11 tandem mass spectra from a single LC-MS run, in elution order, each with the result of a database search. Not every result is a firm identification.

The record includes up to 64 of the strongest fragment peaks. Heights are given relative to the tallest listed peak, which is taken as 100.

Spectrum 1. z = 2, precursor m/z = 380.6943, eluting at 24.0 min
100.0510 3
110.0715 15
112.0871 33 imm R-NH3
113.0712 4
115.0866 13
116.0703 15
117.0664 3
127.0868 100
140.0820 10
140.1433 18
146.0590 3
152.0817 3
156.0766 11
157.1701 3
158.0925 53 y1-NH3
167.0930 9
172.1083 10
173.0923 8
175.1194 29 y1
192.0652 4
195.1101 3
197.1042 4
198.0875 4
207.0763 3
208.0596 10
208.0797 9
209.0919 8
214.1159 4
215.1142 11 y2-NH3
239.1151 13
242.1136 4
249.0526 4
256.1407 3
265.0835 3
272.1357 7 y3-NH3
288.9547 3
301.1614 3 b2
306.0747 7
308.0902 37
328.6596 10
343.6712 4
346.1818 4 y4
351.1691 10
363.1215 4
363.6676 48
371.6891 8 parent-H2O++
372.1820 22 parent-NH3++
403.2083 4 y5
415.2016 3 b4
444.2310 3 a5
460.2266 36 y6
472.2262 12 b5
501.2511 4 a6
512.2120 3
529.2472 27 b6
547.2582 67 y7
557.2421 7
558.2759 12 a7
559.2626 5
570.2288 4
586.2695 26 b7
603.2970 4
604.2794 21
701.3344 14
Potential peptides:
1) [Carbamidomethyl]-RSGGGGGR, likely
Neutral mass: 759.374 Da

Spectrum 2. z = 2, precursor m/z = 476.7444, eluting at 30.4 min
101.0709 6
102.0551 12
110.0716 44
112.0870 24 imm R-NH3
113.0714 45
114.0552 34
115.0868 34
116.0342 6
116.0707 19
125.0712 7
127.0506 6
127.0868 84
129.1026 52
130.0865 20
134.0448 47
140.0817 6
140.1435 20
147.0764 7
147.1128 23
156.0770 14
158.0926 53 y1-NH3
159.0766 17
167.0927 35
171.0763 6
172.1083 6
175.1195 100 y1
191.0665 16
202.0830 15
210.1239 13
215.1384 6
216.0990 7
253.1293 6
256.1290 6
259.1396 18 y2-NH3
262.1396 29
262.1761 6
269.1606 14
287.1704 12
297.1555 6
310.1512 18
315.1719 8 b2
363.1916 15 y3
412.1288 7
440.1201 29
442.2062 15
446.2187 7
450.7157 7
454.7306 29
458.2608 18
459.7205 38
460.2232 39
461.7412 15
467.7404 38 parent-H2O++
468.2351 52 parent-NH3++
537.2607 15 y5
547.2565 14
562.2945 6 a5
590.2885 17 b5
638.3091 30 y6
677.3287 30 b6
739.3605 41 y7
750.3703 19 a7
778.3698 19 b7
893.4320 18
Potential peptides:
1) [Carbamidomethyl]-RTTSSSTR, probable
From protein: Keratin, type II cytoskeletal 1 (KRT1, P04264)
Neutral mass: 951.474 Da

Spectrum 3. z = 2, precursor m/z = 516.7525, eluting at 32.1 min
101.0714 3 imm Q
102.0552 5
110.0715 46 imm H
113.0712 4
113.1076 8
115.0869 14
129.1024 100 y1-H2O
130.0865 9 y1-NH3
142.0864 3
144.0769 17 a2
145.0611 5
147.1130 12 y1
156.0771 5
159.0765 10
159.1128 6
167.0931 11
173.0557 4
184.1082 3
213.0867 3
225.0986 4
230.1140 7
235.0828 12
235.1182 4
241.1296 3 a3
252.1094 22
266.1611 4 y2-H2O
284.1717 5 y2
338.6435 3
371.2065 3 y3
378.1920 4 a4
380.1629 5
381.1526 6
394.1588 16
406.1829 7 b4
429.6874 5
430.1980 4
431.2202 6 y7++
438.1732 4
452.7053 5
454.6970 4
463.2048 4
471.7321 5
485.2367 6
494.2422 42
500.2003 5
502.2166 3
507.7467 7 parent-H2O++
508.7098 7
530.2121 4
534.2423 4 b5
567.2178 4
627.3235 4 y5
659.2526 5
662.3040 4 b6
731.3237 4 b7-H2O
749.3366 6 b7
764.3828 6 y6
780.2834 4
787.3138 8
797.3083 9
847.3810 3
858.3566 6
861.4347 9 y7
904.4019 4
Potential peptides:
1) [Carbamyl]-AGPHQQSHK, likely
Neutral mass: 1031.490 Da

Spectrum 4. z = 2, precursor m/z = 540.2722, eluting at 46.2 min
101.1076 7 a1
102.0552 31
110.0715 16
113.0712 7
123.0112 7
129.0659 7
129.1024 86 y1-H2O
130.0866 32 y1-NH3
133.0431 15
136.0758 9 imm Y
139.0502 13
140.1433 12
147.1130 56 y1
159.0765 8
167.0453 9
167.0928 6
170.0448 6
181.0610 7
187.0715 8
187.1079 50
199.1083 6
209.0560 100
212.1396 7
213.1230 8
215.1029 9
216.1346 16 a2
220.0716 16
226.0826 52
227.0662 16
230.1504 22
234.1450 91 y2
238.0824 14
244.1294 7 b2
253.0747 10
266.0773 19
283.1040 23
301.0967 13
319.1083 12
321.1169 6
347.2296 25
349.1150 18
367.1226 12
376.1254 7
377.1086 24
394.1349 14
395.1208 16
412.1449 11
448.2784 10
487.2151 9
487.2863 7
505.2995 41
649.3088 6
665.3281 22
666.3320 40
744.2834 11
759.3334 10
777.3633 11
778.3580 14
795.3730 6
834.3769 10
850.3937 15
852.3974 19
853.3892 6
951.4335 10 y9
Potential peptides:
1) KDVD[Dehydrated]AAYTSK, unlikely
2) KDVDAAYT[Dehydrated]SK, unlikely
Neutral mass: 1078.530 Da

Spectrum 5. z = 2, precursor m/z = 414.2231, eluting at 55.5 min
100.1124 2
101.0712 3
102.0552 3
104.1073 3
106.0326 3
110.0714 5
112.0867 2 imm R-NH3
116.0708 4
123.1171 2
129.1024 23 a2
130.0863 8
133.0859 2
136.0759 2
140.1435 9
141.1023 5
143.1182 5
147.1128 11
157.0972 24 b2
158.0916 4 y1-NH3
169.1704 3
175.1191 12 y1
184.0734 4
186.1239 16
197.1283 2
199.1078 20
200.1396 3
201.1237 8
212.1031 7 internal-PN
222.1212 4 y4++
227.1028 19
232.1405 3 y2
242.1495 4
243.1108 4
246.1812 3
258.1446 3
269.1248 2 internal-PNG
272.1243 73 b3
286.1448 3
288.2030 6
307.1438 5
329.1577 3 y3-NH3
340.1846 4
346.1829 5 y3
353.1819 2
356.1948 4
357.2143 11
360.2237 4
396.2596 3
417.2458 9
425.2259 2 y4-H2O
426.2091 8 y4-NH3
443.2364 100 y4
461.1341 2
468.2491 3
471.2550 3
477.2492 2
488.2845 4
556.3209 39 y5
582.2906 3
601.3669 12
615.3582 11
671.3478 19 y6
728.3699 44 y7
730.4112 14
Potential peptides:
1) VGDLPNGR, confident
From protein: Mucin-like protein 1 (MUCL1, Q96DR8)
Neutral mass: 826.432 Da

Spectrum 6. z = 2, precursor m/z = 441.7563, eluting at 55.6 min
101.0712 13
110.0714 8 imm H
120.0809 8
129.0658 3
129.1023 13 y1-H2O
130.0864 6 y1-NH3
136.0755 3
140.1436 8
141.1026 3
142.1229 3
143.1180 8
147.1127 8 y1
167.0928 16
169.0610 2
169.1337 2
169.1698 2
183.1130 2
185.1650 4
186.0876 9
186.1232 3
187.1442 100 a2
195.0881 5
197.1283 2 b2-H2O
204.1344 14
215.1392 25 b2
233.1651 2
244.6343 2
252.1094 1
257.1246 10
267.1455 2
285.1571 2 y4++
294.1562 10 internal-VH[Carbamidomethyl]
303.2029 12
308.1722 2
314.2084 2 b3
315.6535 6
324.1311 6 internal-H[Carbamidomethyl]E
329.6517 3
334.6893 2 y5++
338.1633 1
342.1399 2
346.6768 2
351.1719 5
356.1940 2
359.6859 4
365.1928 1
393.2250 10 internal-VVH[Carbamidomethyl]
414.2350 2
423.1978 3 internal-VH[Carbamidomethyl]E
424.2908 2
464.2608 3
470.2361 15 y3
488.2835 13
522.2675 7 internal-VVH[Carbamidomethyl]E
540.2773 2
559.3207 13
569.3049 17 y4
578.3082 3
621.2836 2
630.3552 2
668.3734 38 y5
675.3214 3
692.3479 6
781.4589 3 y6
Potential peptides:
1) TLVVH[Carbamidomethyl]EK, possible
2) TLVVHE[Carbamidomethyl]K, unlikely
Neutral mass: 881.498 Da

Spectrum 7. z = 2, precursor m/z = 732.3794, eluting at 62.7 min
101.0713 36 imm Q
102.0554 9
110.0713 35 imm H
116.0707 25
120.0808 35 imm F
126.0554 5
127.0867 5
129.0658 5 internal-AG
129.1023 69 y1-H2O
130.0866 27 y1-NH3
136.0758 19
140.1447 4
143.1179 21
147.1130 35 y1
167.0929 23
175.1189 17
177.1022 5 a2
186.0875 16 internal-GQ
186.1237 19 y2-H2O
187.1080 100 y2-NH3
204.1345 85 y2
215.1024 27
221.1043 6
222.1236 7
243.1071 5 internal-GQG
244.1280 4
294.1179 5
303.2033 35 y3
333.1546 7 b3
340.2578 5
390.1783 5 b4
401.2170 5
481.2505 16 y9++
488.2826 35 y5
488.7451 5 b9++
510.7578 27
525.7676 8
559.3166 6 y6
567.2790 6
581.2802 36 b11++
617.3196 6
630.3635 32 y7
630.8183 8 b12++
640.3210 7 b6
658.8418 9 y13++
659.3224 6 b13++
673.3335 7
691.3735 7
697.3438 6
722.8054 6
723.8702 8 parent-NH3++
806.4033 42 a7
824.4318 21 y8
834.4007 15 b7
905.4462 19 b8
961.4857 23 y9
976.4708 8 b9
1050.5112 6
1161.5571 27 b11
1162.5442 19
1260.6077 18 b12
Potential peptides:
1) FGQGIHH[Carbamidomethyl]AAGQVGK, likely
Neutral mass: 1462.744 Da

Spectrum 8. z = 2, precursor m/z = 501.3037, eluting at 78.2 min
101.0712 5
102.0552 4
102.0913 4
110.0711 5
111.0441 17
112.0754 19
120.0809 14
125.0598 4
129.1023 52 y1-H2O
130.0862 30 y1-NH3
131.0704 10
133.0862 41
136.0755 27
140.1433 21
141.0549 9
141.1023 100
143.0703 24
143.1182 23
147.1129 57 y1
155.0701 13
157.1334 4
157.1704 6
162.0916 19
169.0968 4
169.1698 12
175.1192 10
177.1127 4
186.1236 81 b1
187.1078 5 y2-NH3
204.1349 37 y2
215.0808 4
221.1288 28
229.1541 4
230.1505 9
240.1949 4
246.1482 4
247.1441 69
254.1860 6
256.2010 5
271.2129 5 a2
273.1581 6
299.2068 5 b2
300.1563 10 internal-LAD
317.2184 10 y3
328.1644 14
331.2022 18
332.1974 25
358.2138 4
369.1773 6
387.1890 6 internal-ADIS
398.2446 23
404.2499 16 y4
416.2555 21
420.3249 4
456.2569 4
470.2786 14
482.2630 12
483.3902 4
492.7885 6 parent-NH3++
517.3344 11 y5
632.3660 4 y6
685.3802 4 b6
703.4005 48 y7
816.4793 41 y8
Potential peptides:
1) [Carbamidomethyl]-KLADISLGK, probable
2) K[Carbamidomethyl]LADISLGK, unlikely
From protein: Desmoglein-1 (DSG1, Q02413)
Neutral mass: 1000.593 Da

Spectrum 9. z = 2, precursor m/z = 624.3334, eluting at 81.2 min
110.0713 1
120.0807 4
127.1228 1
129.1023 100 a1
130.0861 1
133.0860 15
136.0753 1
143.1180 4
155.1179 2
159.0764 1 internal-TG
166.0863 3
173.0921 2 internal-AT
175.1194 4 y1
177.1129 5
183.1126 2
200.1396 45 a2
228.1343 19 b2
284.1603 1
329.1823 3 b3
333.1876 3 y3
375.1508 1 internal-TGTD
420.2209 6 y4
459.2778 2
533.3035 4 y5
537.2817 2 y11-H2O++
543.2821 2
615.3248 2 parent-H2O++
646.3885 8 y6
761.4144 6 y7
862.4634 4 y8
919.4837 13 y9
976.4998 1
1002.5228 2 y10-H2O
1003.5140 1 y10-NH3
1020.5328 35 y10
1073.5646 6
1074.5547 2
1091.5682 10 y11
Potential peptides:
1) [Carbamidomethyl]-VATGTDLLSGTR, likely
Neutral mass: 1246.652 Da

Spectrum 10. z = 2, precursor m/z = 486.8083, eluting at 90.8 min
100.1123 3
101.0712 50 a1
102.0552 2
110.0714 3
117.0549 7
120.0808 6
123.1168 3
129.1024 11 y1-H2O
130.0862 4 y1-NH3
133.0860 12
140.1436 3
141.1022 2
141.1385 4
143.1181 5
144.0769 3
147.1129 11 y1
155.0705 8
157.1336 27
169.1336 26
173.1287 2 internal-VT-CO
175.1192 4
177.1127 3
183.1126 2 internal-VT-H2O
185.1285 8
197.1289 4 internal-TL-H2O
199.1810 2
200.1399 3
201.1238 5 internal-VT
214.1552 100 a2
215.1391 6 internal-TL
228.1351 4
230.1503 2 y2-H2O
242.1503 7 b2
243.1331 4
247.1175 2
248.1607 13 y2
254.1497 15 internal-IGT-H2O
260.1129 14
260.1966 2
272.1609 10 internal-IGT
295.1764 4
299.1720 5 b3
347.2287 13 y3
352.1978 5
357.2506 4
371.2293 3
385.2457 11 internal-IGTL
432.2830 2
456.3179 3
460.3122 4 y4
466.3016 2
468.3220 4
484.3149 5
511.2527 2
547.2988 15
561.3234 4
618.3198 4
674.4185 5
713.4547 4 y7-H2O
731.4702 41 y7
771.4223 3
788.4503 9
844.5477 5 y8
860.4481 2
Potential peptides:
1) [Carbamidomethyl]-AIGTLIVTK, probable
From protein: Protein-glutamine gamma-glutamyltransferase K (TGM1, P22735)
Neutral mass: 971.602 Da

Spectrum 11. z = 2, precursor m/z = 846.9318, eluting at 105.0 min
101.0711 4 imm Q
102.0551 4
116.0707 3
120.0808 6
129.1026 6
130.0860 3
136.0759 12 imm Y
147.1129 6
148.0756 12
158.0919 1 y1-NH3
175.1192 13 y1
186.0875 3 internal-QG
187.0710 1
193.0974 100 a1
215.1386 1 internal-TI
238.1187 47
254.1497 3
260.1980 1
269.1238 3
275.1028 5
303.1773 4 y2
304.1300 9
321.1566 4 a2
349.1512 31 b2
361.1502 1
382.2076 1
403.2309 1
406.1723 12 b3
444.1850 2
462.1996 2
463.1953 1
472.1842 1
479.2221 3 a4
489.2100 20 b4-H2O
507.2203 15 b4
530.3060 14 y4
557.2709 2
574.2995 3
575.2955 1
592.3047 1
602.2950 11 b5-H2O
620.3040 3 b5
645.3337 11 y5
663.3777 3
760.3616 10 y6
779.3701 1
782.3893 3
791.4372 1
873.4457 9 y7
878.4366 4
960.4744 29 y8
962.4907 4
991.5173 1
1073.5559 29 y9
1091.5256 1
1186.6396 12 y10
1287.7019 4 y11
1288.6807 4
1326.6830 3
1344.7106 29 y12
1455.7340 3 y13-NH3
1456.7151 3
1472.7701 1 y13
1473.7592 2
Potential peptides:
1) [Carbamidomethyl]-YQGTILSIDDNLQR, probable
From protein: Desmoglein-1 (DSG1, Q02413)
Neutral mass: 1691.849 Da

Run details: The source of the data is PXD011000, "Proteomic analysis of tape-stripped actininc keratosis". Source organism: Homo sapiens. Conditions of this sample: material: skin stratum corneum (tape strip); clinical group: normal skin. Digestion: trypsin. Tandem mass spectra were obtained on Q Exactive by means of HCD fragmentation.